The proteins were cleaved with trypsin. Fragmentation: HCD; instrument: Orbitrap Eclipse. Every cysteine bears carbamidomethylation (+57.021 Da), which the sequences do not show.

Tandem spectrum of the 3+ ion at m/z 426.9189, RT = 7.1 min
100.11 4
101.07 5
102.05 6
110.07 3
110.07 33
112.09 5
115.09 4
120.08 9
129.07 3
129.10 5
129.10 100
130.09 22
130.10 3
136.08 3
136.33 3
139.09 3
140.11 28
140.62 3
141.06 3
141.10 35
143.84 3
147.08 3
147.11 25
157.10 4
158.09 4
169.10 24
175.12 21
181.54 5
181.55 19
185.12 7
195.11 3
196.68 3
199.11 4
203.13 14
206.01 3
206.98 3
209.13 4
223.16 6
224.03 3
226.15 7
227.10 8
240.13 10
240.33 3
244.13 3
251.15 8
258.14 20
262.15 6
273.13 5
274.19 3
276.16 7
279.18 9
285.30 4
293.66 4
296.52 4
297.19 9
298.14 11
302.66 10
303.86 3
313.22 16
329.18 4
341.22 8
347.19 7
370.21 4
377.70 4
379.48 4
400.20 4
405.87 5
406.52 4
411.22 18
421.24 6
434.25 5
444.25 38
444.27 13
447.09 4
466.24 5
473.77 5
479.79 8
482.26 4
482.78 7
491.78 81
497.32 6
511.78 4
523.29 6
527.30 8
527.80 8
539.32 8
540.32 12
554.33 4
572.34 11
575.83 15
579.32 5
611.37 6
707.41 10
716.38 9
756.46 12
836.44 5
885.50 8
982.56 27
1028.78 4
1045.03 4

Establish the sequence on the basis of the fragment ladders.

The 3+ precursor ion, m/z 426.9189, has neutral mass 1277.735 Da.

y ions: C-terminus first, starting mass water plus a proton (19.018):
y1 147.11: +128.09 = K
y2 276.16: +129.05 = E
y3 347.19: +71.03 = A
y4 444.25: +97.06 = P
y5 572.34: +128.09 = K
y ion 756.46: +184.12 = a gap that fits A + L/I (order open)
y ion 885.50: +129.04 = E
y ion 982.56: +97.06 = P
MH+ exceeds the last y ion by 296.18, corresponding to a stretch that the mass alone does not identify

The b series is read from the N-terminus and starts from a proton (1.007):
b2 226.15: +225.14 = a gap that fits K + P (order open)
b3 297.19: +71.04 = A
b5 523.29: +226.10 = a gap that fits E + P (order open)
b ion 707.41: +184.12 = a gap that fits A + L/I (order open)

Combined: {225.14}APE{184.12}KPAEK. These steps give only the mass of each gap.

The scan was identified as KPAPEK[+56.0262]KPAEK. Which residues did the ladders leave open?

KP weighs 225.148, for the gap of 225.14.
K[+56.0262] weighs 184.121, for the gap of 184.12.
The whole peptide comes to 1277.734 Da, against 1277.735 measured.

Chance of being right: 90%
Fragment matches: y1 at 147.11; y2 at 276.16; y3 at 347.19; y4 at 444.25; y5 at 572.34; y6 at 756.46; y7 at 885.50; y8 at 982.56; y8++ at 491.78; y9++ at 527.30; y10++ at 575.83; b2 at 226.15; b3 at 297.19; b5 at 523.29; b6 at 707.41; y1-H2O at 129.10; y1-NH3 at 130.09; y2-H2O at 258.14; y3-H2O at 329.18; y5-H2O at 554.33; y7-H2O++ at 434.25; y8-H2O++ at 482.78; b2-NH3 at 209.13; b3-H2O at 279.18; parent-NH3+++ at 421.24; internal APE at 298.14; internal PEK[+56.0262] at 411.22; internal APEK[+56.0262] at 482.26; internal PEK[+56.0262]K at 539.32; internal PAPEK[+56.0262] at 579.32; imm. E at 102.05; y9++ iso1 at 527.80